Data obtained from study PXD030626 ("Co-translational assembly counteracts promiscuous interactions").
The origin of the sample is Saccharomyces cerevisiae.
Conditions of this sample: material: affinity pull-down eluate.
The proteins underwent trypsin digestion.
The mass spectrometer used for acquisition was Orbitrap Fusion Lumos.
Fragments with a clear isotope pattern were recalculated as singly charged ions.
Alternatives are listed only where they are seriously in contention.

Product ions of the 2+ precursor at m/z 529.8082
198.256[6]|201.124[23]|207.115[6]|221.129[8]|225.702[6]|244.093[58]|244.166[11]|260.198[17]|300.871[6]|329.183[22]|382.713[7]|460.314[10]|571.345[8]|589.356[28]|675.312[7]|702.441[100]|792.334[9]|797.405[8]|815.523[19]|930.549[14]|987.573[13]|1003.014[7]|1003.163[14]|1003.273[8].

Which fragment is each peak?
| m/z | ion |
|---|---|
| 260.198 | y2 |
| 460.314 | y4 |
| 589.356 | y5 |
| 702.441 | y6 |
| 815.523 | y7 |
| 930.549 | y8 |
| 987.573 | y9 |
| 244.093 | b3 |
| 571.345 | y5-H2O |
| 201.124 | internal-TV |

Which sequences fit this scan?
AGDIIETVLK (near certain)